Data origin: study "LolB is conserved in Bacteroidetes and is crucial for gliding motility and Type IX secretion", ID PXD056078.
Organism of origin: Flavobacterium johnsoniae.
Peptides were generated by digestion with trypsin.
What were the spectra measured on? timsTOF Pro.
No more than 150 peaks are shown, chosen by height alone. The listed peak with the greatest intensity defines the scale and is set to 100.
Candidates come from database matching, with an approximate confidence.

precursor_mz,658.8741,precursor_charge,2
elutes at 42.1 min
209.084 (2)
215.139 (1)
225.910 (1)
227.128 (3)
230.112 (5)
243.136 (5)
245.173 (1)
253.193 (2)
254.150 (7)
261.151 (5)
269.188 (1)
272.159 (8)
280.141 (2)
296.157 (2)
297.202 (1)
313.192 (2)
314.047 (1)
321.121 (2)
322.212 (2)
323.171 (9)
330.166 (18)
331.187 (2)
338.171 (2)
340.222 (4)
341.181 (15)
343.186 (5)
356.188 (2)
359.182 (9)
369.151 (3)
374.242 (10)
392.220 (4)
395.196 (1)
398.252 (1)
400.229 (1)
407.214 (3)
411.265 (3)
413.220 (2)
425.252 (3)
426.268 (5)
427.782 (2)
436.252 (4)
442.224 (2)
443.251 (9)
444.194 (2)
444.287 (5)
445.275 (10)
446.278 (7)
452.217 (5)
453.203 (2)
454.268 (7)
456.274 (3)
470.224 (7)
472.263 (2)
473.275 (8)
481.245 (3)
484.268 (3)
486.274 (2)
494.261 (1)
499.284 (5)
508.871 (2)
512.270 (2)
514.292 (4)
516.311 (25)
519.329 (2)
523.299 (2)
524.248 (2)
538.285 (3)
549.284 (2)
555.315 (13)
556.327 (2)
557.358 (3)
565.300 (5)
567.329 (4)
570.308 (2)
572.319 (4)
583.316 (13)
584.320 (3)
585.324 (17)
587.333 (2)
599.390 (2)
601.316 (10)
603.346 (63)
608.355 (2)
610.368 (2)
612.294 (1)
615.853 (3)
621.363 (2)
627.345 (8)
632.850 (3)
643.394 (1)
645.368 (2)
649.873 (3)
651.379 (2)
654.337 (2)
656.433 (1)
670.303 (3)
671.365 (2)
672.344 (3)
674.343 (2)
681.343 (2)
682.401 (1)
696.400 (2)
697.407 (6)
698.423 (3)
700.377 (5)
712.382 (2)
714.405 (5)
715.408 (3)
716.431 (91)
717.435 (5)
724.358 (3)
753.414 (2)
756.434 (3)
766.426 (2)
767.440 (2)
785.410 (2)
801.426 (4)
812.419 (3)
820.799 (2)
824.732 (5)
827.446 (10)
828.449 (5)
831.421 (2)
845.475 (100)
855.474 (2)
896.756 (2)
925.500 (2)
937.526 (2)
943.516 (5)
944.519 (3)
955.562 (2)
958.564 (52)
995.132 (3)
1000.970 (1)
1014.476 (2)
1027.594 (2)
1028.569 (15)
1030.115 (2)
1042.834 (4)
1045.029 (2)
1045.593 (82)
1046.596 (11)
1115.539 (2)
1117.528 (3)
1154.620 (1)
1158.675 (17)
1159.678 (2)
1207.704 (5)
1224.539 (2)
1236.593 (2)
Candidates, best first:
1. SAISLELSAALNK [0.99]
Formula: C57H101N15O20
Calculated mass: 1315.7347 Da
Mass error: -0.8 ppm
Matched intensity: 68%
Cleavages seen: 10 of 12
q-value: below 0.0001
Precursor neutral mass: 1315.734 Da
Stretches of unproven order: S1-A2, N12-K13
Labelled peaks:
internal-LE-CO 215.14
internal-SAA 230.11
internal-LE 243.14
b3-H2O 254.15
y2 261.15
b3 272.16
internal-SLE 330.17
b4-H2O 341.18
y3 374.24
internal-ISLE 443.25
y4 445.28
b5-H2O 454.27
y5-NH3 499.28
y10-H2O 2+ 514.29
y5 516.31
y10 2+ 523.30
b6-H2O 583.32
b6-H2O isotope 584.32
y6-H2O 585.32
b6 601.32
y6 603.35
parent-H2O 2+ 649.87
b7-H2O 696.40
y7-H2O 698.42
b7 714.41
b7 isotope 715.41
y7 716.43
y7 isotope 717.44
b8 801.43
y8-H2O 827.45
y8-H2O isotope 828.45
y8 845.48
b10-H2O 925.50
b10 943.52
b10 isotope 944.52
y9 958.56
y10-H2O 1027.59
y10-NH3 1028.57
y10 1045.59
y10 isotope 1046.60
y11 1158.68
y11 isotope 1159.68